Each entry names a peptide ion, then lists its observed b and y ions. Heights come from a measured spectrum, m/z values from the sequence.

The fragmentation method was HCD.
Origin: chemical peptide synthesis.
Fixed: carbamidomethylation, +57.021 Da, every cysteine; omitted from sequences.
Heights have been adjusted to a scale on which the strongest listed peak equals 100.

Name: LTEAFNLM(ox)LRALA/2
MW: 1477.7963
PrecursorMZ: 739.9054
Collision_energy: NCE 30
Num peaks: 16
203.139 22 y2+
215.139 9 b2+
274.176 6 y3+
415.219 13 b4+
430.277 46 y4+
543.361 43 y5+
562.287 9 b5+
603.321 15 b10++
638.840 19 b11++
676.330 10 b6+
690.397 74 y6+
803.481 53 y7+
917.524 90 y8+
1064.592 100 y9+
1205.635 13 b10+
1276.672 12 b11+

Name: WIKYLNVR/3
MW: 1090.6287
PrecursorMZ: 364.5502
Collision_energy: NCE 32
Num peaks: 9
175.119 31 y1+
274.187 22 y2+
300.171 2 b2+
388.230 54 y3+
396.740 13 y6++
501.314 39 y4+
591.329 2 b4+
664.378 100 y5+
792.473 14 y6+

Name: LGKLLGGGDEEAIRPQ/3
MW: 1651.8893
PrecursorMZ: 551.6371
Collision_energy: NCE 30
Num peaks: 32
147.076 21 y1+
171.113 9 b2+
244.129 37 y2+
257.161 2 y4++
292.679 4 y5++
299.208 10 b3+
400.230 61 y3+
406.237 14 b9++
412.292 21 b4+
470.759 8 b10++
513.314 79 y4+
525.376 23 b5+
535.280 6 b11++
570.798 2 b12++
582.397 5 b6+
584.352 100 y5+
621.310 1 y12++
639.419 4 b7+
696.440 5 b8+
705.391 7 b14++
713.394 49 y6+
741.899 3 y14++
753.917 1 b15++
770.410 13 y15++
811.467 24 b9+
842.437 10 y7+
940.510 14 b10+
957.464 3 y8+
1069.552 5 b11+
1071.506 1 y10+
1128.528 3 y11+
1140.589 5 b12+

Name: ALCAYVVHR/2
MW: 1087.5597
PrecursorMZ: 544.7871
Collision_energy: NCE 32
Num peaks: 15
175.119 36 y1+
185.128 23 b2+
312.178 17 y2+
337.193 4 y5++
345.159 28 b3+
411.246 28 y3+
416.196 9 b4+
452.727 68 y7++
509.269 9 y8++
510.315 41 y4+
579.260 4 b5+
673.378 74 y5+
678.328 4 b6+
744.415 85 y6+
904.446 100 y7+

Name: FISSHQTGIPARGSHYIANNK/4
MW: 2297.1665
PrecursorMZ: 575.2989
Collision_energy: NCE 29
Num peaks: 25
147.113 5 y1+
261.156 11 y2+
348.192 2 b3+
375.199 4 y3+
443.234 11 y12+++
446.236 11 y4+
526.271 5 b15+++
559.320 7 y5+
570.296 4 b11++
576.304 4 y16+++
580.625 4 b16+++
618.320 2 b17+++
621.991 20 y17+++
651.001 5 y18+++
664.347 36 y12++
680.012 100 y19+++
717.707 20 y20+++
718.028 16 b20+++
722.383 5 y6+
749.400 12 y14++
788.903 12 b15++
799.924 12 y15++
858.410 9 b8+
863.953 11 y16++
946.474 2 y8+

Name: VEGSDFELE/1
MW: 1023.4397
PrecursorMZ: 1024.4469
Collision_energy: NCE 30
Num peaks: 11
148.060 25 y1+
229.118 100 b2+
261.145 69 y2+
286.140 32 b3+
373.172 27 b4+
488.199 92 b5+
537.255 14 y4+
635.267 49 b6+
764.310 70 b7+
877.394 21 b8+
925.379 5 y8+

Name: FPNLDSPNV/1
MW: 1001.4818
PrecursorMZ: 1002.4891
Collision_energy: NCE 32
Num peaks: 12
232.129 18 y2+
245.128 37 b2+
329.182 100 y3+
359.171 69 b3+
416.214 40 y4+
472.255 35 b4+
587.282 88 b5+
644.325 4 y6+
674.314 76 b6+
758.368 5 y7+
855.421 27 y8+
885.410 14 b8+